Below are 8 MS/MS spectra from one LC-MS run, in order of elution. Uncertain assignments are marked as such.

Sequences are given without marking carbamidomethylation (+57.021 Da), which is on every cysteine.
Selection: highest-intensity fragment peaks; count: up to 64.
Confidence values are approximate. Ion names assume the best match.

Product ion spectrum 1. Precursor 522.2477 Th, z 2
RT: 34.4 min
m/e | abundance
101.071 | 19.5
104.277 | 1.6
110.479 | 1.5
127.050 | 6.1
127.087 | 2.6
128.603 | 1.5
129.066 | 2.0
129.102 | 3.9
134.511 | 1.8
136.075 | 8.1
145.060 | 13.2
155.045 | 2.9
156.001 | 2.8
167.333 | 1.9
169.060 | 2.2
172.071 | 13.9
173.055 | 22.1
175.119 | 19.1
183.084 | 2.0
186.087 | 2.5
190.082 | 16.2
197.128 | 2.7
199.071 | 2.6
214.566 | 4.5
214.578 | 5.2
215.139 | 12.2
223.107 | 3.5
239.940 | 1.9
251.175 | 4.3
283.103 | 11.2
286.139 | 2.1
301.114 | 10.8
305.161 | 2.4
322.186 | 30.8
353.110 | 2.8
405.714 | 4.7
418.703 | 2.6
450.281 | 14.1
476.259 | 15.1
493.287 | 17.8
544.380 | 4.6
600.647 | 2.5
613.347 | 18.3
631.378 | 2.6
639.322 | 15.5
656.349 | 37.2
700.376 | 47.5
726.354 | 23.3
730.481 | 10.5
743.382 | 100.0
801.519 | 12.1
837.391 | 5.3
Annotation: 175.119: y1 +R, 322.186: y2 +F, 493.287: y3 +K[Carbamyl], 656.349: y4 +Y, 743.382: y5 +S, 173.055: b2 +DG, 301.114: b3 +Q, 305.161: y2-NH3, 476.259: y3-NH3, 639.322: y4-NH3, 726.354: y5-NH3, 155.045: b2-H2O, 283.103: b3-H2O, 145.060: a2, 186.087: int(GQ), 101.071: imm Q, 136.075: imm Y
Candidate peptides:
- DGQSYK[Carbamyl]FR: 0.90
Bonds covered: 6 of 7
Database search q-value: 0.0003
Protein match: Titin (Ttn, A2ASS6)
Stretches of unproven order: D1-G2

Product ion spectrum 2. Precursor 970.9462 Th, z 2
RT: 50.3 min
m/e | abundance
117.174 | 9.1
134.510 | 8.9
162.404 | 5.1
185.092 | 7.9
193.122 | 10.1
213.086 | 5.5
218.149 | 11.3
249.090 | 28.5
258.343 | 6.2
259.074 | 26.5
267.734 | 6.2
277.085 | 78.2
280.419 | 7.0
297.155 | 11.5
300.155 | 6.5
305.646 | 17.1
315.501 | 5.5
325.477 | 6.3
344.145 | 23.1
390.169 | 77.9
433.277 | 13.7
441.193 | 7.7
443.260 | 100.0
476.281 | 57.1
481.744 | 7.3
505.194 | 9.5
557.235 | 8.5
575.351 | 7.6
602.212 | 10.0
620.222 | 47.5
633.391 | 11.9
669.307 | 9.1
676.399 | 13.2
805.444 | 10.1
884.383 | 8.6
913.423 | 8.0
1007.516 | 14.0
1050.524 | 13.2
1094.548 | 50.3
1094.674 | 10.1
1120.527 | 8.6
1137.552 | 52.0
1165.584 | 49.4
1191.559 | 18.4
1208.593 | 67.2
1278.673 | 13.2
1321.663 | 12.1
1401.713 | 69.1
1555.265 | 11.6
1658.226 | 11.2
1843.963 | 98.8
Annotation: 218.149: y2 +AK, 476.281: y4 +SK[Carbamyl], 575.351: y5 +V, 676.399: y6 +T, 805.444: y7 +E, 1050.524: y9 +NM, 1137.552: y10 +S, 1208.593: y11 +A, 277.085: b2 +M[Oxidation]E, 390.169: b3 +I, 505.194: b4 +D, 620.222: b5 +D, 1120.527: y10-NH3, 1191.559: y11-NH3, 213.086: b2-CH4SO, 259.074: b2-H2O, 602.212: b5-H2O, 669.307: b6-CH4SO, 249.090: a2, 300.155: int(DLA), 344.145: int(IDD)
Candidate peptides:
- M[Oxidation]EIDDLASNMETVSK[Carbamyl]AK: 0.90
Bonds covered: 12 of 16
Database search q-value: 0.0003
Protein match: Myosin-4 (Myh4, Q5SX39)
Stretches of unproven order: M1-E2, N9-M10, S14-K15, A16-K17

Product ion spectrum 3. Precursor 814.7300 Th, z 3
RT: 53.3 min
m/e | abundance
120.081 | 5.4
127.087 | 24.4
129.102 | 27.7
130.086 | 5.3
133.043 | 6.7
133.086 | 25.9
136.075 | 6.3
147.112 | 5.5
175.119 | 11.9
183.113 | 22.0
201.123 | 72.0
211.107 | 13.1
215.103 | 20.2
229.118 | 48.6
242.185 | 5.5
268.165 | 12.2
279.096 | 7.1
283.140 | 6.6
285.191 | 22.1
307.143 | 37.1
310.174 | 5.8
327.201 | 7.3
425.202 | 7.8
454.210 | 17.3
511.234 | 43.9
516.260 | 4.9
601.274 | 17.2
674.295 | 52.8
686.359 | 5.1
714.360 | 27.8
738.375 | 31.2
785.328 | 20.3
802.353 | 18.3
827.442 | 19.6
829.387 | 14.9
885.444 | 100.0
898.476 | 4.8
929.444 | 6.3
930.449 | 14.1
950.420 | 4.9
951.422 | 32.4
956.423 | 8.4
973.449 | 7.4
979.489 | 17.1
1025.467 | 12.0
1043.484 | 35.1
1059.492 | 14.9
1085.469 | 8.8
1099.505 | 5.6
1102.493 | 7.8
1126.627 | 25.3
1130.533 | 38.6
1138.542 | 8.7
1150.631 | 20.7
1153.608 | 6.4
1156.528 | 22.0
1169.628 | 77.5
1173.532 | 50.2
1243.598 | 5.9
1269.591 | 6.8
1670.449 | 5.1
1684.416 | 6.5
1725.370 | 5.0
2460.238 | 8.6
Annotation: 147.112: y1 +K, 307.143: y2 +C, 454.210: y3 +F, 511.234: y4 +G, 674.295: y5 +Y, 802.353: y6 +Q, 973.449: y7 +K[Carbamyl], 1102.493: y8 +E, 1173.532: y9 +A, 229.118: b2 +EV, 929.444: b8, 1043.484: b9 +N, 129.102: y1-H2O, 130.086: y1-NH3, 785.328: y6-NH3, 956.423: y7-NH3, 1085.469: y8-NH3, 1269.591: y10-NH3, 211.107: b2-H2O, 310.174: b3-H2O, 425.202: b4-H2O, 1025.467: b9-H2O, 201.123: a2, 215.103: int(VD), 327.201: int(PTK), 516.260: int(KCNL), 601.274: int(PTKCN), 714.360: int(PTKCNL), 120.081: imm F, 133.043: imm C(cam), 136.075: imm Y
Candidate peptides:
- EVVDPTKCNLLAEK[Carbamyl]QYGFCK: 0.90
Bonds covered: 12 of 19
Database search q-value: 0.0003
Protein match: Alpha-2-HS-glycoprotein (AHSG, P12763)
Stretches of unproven order: E1-V2, V3-C8

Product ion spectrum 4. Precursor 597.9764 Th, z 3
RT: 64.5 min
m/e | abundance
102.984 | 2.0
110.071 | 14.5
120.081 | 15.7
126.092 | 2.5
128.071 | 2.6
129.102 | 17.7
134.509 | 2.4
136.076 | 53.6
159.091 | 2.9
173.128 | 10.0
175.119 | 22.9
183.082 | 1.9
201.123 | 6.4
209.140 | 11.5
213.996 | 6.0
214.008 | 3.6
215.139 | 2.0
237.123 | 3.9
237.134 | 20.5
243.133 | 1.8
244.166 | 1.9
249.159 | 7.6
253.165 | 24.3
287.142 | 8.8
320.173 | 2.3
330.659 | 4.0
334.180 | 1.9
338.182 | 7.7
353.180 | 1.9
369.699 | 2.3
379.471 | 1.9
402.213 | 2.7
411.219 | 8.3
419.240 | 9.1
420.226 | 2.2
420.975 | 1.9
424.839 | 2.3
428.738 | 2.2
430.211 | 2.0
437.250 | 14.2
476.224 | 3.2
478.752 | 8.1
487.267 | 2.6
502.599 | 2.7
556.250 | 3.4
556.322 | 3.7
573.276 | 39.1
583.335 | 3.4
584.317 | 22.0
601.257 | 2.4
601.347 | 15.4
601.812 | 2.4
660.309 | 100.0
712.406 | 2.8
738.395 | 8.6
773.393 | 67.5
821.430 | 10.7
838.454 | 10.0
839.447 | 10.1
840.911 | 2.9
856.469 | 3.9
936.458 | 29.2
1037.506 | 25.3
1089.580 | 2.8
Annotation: 175.119: y1 +R, 476.224: y3 +WD, 573.276: y4 +P, 287.142: y4++, 660.309: y5 +S, 330.659: y5++, 773.393: y6 +I, 936.458: y7 +Y, 1037.506: y8 +T, 237.134: b2 +HV, 338.182: b3 +T, 437.250: b4 +V, 584.317: b5 +F, 556.250: y4-NH3, 320.173: b3-H2O, 419.240: b4-H2O, 209.140: a2, 556.322: a5, 173.128: int(VT-CO), 201.123: int(VT), 110.071: imm H, 120.081: imm F, 126.092: imm K(ac)-NH3, 136.076: imm Y, 159.091: imm W
Candidate peptides:
- HVTVFK[Acetyl]TYISPWDR at M+1: 0.99
Bonds covered: 11 of 13
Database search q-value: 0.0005
Protein match: Myozenin-1 (Myoz1, Q9JK37)
Stretches of unproven order: H1-V2, W12-D13

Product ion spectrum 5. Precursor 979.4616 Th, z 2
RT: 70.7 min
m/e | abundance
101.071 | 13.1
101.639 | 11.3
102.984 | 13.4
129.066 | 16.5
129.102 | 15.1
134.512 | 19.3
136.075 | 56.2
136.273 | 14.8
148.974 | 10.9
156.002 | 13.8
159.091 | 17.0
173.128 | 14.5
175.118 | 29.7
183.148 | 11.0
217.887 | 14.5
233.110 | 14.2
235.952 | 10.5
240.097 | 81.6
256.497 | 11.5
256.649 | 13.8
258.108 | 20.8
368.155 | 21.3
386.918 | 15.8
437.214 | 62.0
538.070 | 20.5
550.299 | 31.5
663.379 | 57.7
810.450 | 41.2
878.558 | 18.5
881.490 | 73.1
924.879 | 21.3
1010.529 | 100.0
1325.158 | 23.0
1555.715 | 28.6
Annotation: 175.118: y1 +R, 437.214: y3 +FD, 550.299: y4 +L, 663.379: y5 +L, 810.450: y6 +F, 881.490: y7 +A, 1010.529: y8 +E, 258.108: b2 +EQ, 240.097: b2-H2O, 368.155: b3-H2O, 101.071: imm Q
Candidate peptides:
- EQQEDFK[Acetyl]EAFLLFDR at M+1: 0.85
- EQQ[Deamidated]EDFK[Acetyl]EAFLLFDR: 0.05
Bonds covered: 8 of 14
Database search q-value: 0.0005
Protein match: Myosin light chain 1/3, skeletal muscle isoform (Myl1, P05977)
Stretches of unproven order: E1-Q2, Q3-K7, F13-D14

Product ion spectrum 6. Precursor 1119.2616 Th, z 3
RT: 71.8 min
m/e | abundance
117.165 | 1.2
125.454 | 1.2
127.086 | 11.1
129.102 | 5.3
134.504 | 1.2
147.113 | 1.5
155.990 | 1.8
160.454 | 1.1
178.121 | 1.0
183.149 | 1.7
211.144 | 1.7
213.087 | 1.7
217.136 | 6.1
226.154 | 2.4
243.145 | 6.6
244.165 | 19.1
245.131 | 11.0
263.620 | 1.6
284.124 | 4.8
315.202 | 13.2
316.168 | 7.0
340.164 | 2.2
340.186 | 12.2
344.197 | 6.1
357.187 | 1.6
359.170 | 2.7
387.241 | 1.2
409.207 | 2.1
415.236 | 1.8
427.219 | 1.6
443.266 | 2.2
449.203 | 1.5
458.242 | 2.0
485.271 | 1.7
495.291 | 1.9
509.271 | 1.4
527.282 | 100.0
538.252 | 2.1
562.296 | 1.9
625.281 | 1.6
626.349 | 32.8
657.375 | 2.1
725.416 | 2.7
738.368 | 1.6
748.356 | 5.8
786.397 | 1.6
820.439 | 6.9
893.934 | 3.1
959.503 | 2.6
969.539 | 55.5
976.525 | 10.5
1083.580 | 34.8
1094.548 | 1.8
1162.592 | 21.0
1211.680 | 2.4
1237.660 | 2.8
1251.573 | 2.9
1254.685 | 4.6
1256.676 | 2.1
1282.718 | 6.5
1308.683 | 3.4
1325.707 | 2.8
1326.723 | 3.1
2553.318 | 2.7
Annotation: 147.113: y1 +K, 244.165: y2 +P, 315.202: y3 +A, 527.282: y5 +PD, 626.349: y6 +V, 725.416: y7 +V, 969.539: y9 +PF, 485.271: y9++, 1325.707: y12 +AK[Acetyl]N[Deamidated], 245.131: b2 +IM, 316.168: b3 +A, 415.236: b4 +V, 657.375: b6 +NK, 820.439: b7 +Y, 976.525: b9 +GV, 1162.592: b11 +GE, 129.102: y1-H2O, 226.154: y2-H2O, 509.271: y5-H2O, 1308.683: y12-NH3, 786.397: b15-NH3++, 893.934: b17-H2O++, 217.136: a2, 387.241: a4, 183.149: int(PL-CO), 211.144: int(PL), 213.087: int(N[Deamidated]P), 243.145: int(NK), 284.124: int(GEP), 340.186: int(EPL), 344.197: int(PFV), 427.219: int(PLES), 443.266: int(PFVV)
Candidate peptides:
- IMAVNKYGVGEPLESESLIAK[Acetyl]N[Deamidated]PFVVPDAPK: 0.55
- IMAVNKYGVGEPLESESLIAK[Acetyl]NPFVVPDAPK at M+1: 0.35
Protein match: Titin (Ttn, A2ASS6)

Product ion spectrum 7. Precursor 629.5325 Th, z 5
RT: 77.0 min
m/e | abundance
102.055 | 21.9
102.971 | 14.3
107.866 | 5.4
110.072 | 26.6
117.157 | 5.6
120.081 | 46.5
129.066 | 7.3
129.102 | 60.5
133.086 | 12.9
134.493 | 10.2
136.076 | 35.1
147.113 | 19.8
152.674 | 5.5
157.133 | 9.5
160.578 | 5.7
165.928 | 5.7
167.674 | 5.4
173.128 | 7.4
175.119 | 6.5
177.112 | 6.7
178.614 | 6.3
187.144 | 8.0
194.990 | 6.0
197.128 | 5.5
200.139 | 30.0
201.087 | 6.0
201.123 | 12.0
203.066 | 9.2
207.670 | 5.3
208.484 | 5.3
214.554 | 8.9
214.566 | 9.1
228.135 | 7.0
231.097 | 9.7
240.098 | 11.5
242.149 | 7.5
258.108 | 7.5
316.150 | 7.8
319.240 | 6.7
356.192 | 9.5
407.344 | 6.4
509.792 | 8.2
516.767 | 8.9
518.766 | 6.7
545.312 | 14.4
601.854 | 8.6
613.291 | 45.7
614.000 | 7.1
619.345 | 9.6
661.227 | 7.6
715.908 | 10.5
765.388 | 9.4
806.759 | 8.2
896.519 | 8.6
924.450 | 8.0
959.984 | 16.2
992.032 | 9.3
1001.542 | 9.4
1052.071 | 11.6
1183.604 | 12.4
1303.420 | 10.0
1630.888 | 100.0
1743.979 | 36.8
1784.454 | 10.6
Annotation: 147.113: y1 +K, 896.519: y7, 715.908: y12++, 1630.888: y14 +AE, 1743.979: y15 +I, 228.135: b2 +NL, 356.192: b3 +Q, 613.291: b5 +QE, 129.102: y1-H2O, 992.032: y17-H2O++, 200.139: a2, 240.098: int(AEG-H2O), 258.108: int(AEG), 316.150: int(ISD), 102.055: imm E, 110.072: imm H
Candidate peptides:
- NLQQEISDLTEQIAEGGK[Acetyl]HIHELEKIK at M+1: 0.80
- NLQQEISDLTEQIAEGGKHIHELEK[Acetyl]IK at M+1: 0.05
- other: 0.15

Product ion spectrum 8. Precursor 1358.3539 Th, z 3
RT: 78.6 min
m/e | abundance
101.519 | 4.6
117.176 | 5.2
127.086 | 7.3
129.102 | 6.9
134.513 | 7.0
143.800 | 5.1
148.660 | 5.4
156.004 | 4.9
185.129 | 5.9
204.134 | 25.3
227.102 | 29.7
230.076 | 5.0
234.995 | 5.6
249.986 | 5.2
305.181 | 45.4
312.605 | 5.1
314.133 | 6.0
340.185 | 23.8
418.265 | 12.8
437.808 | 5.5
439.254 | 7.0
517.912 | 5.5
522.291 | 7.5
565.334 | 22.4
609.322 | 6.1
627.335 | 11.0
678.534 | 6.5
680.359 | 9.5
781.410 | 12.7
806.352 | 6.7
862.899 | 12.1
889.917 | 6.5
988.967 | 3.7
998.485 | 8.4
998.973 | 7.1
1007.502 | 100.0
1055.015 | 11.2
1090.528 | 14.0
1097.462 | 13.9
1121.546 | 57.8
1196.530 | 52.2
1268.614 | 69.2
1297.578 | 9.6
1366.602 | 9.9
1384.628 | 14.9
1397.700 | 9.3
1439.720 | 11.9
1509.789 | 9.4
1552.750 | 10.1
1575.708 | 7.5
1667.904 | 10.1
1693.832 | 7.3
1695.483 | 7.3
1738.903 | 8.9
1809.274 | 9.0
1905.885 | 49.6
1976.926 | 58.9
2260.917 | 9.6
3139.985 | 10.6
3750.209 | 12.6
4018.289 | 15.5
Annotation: 204.134: y2 +GK, 305.181: y3 +T, 418.265: y4 +L, 565.334: y5 +F, 680.359: y6 +D, 781.410: y7 +T, 1007.502: y9 +PE, 1121.546: y10 +N, 1268.614: y11 +F, 230.076: b2 +ND, 1097.462: b10, 1196.530: b11 +V, 1297.578: b12 +T, 129.102: y1-H2O, 1366.602: b13-H2O, 1905.885: b18-H2O, 1976.926: b19-H2O, 988.967: b19-H2O++, 185.129: int(AL), 227.102: int(PE), 314.133: int(SPE), 340.185: int(PEI), 439.254: int(PEIV)
Candidate peptides:
- NDANPETHAFVTSPEIVTALAIAGTLK[Acetyl]FNPETDFLTGK at M+1: 0.90
Bonds covered: 13 of 37
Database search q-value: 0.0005
Protein match: Aconitate hydratase, mitochondrial (Aco2, Q99KI0)
Stretches of unproven order: N1-D2, A3-F10, S13-K27, P30-E31, G37-K38

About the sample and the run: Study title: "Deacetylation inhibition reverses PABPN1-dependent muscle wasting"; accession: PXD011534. Species sampled: Mus musculus. Sample conditions: genotype: PABPN1 knockdown (shRNA); extract: acetyl-lysine peptide enrichment. Proteins were digested with trypsin. Spectrometer: Q Exactive.